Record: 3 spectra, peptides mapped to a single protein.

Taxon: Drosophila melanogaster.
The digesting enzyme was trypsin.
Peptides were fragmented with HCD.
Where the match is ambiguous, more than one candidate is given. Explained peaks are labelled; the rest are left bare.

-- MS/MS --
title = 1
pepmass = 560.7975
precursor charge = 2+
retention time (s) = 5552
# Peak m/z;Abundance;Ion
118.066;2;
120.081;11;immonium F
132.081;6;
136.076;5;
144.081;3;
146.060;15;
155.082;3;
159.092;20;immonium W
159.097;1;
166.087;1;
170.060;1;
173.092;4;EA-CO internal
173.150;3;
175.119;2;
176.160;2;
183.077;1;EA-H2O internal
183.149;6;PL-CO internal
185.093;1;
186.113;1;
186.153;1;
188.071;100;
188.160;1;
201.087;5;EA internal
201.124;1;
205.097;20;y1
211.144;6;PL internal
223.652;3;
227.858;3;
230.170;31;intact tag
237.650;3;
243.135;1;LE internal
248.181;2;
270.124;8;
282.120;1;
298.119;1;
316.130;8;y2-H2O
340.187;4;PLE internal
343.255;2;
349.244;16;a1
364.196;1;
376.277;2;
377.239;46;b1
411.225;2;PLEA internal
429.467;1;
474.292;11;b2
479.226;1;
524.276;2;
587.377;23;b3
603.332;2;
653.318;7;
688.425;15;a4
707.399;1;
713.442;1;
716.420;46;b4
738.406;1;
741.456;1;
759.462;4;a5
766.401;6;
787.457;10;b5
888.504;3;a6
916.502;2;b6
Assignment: [TMT6plex]-FPLEAEW
Certainty: 0.98

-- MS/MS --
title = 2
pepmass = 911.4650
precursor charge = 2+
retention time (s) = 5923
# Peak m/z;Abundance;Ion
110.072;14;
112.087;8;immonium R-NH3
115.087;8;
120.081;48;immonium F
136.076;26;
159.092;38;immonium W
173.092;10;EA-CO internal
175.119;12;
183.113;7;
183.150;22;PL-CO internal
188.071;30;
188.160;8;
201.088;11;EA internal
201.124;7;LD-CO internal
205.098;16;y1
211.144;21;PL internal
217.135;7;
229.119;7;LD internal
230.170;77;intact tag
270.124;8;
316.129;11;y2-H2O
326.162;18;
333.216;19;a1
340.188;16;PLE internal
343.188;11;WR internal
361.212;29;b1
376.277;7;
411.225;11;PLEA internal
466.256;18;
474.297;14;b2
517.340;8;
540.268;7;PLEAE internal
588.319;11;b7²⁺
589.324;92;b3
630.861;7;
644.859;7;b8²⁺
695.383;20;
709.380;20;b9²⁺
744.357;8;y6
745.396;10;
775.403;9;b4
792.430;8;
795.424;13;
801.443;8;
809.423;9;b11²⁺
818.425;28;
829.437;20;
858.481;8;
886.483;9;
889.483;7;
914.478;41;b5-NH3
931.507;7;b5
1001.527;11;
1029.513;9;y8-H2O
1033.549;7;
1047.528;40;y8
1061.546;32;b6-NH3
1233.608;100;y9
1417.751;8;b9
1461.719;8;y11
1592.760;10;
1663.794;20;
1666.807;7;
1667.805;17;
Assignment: [TMT6plex]-MLDWRFPLEAEW
Certainty: 0.99

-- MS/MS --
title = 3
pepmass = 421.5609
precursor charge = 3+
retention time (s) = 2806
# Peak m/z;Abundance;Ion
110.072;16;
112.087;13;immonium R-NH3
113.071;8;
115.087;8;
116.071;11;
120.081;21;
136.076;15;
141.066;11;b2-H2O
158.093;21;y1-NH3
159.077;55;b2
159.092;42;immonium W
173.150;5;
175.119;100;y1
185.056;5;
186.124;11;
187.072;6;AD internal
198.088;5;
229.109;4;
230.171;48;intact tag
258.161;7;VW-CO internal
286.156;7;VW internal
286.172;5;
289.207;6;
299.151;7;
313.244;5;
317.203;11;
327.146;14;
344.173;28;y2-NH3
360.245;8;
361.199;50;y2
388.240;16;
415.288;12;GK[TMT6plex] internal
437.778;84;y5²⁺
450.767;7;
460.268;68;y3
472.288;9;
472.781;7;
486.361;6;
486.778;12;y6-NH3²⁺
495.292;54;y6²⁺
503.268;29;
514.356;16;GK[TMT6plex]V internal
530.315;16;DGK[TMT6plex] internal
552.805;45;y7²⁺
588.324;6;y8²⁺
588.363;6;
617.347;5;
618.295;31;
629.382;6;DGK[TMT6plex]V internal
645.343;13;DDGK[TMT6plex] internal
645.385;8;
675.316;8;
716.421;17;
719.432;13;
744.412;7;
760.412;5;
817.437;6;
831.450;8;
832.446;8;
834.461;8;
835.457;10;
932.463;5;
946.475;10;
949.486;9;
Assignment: SADDGK[TMT6plex]VWR
Certainty: 0.99

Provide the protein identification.
NADH dehydrogenase [ubiquinone] 1 alpha subcomplex subunit 10, mitochondrial (ND-42, P91929).

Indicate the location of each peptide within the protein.
MLDWRFPLEAEW (321-332), FPLEAEW (326-332), SADDGKVWR (363-371).

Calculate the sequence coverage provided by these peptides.
Of 407 residues, they cover 21 (5%).